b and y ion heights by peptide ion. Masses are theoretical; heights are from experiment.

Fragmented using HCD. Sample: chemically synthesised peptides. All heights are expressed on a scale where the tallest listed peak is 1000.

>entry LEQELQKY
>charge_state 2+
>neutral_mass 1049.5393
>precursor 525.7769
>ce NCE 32
# Product m/z,RA,Annotation
182.08,420,y1
243.13,960,b2
276.16,30,y4^2
310.18,1000,y2
371.19,680,b3
404.71,60,y6^2
438.23,320,y3
469.23,10,y7^2
500.24,330,b4
551.32,400,y4
613.32,110,b5
680.36,390,y5
741.38,60,b6
808.42,690,y6
937.46,540,y7

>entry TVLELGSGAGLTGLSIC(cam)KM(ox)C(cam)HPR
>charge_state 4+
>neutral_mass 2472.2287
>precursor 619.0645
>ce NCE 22
# Product m/z,RA,Annotation
201.12,561,b2
272.17,12,y2
314.21,110,b3
443.25,159,b4
492.57,73,y12^3
530.26,37,y13^3
549.27,49,y14^3
556.33,73,b5
572.95,24,y15^3
591.96,98,y16^3
602.77,61,y9^2
620.97,122,y17^3
639.97,500,y18^3
677.67,512,y19^3
687.83,195,y11^2
720.68,183,y20^3
734.70,24,b21^3
738.35,305,y12^2
758.38,1000,y21^3
791.40,24,y22^3
794.89,37,y13^2
823.40,207,y14^2
858.92,49,y15^2
885.47,73,b10
887.43,85,y16^2
930.95,61,y17^2
959.46,146,y18^2
1016.00,171,y19^2

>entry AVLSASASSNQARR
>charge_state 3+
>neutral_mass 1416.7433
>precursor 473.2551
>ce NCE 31
# Product m/z,RA,Annotation
171.11,160,b2
175.12,40,y1
284.20,20,b3
409.71,20,y7^2
445.23,40,y8^2
488.75,150,y9^2
524.27,240,y10^2
567.78,740,y11^2
624.33,1000,y12^2
673.86,20,y13^2

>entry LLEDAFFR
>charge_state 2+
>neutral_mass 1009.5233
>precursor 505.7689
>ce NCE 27
# Product m/z,RA,Annotation
175.12,30,y1
227.18,370,b2
322.19,60,y2
356.22,30,b3
449.23,40,y7^2
469.26,70,y3
471.24,10,b4
540.29,160,y4
655.32,280,y5
784.36,1000,y6
897.45,170,y7

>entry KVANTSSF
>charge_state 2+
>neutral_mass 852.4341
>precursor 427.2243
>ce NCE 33
# Product m/z,RA,Annotation
166.09,1000,y1
228.17,30,b2
253.12,400,y2
299.21,60,b3
413.25,30,b4
514.30,60,b5
601.33,70,b6
688.36,80,b7

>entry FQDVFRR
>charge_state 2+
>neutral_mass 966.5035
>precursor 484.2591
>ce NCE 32
# Product m/z,RA,Annotation
175.12,850,y1
276.13,300,b2
289.18,1000,y4^2
331.22,40,y2
346.70,140,y5^2
391.16,280,b3
410.72,370,y6^2
478.29,120,y3
577.36,120,y4
692.38,250,y5
793.40,200,b6
820.44,50,y6

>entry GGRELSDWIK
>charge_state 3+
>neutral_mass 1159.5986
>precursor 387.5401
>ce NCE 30
# Product m/z,RA,Annotation
115.05,50,b2
147.11,670,y1
200.60,70,b4^2
257.14,70,b5^2
260.20,710,y2
271.15,360,b3
300.66,110,b6^2
400.19,900,b4
446.28,690,y3
451.21,20,b8^2
513.28,460,b5
523.79,20,y8^2
552.30,130,y9^2
561.30,710,y4
600.31,120,b6
648.34,1000,y5
715.34,280,b7
901.42,30,b8

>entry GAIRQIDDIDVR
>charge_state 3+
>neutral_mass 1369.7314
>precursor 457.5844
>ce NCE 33
# Product m/z,RA,Annotation
129.07,80,b2
175.12,140,y1
242.15,10,b3
251.65,10,y4^2
263.66,20,b5^2
274.19,1000,y2
389.21,250,y3
398.25,120,b4
502.30,80,y4
526.31,110,b5
565.30,30,y9^2
617.33,110,y5
621.84,60,y10^2
639.39,20,b6
732.35,90,y6
754.42,20,b7
869.45,80,b8

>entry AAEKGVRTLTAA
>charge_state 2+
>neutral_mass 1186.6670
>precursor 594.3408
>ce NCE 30
# Product m/z,RA,Annotation
143.08,270,b2
161.09,140,y2
262.14,80,y3
272.12,130,b3
400.22,50,b4
457.24,60,b5
458.78,340,y9^2
463.77,160,b9^2
514.30,520,b10^2
523.30,320,y10^2
549.82,440,b11^2
556.31,70,b6
558.82,340,y11^2
632.37,120,y6
712.41,50,b7
731.44,100,y7
788.46,1000,y8
813.46,50,b8
916.56,240,y9
926.54,110,b9
1027.59,90,b10
1045.60,130,y10

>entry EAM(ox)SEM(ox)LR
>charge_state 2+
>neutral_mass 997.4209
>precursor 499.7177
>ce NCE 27
# Product m/z,RA,Annotation
175.12,150,y1
201.09,60,b2
288.20,200,y2
348.12,90,b3
399.68,380,y6^2
435.24,270,y3
564.28,290,y4
651.31,1000,y5
798.35,180,y6

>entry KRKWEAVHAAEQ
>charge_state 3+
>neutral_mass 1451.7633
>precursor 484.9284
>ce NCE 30
# Product m/z,RA,Annotation
147.08,640,y1
276.12,60,y2
300.19,20,b4^2
364.71,50,b5^2
400.23,30,b6^2
413.30,30,b3
449.77,50,b7^2
518.30,730,b8^2
553.81,760,b9^2
589.33,930,b10^2
653.85,1000,b11^2
799.46,30,b6
898.53,70,b7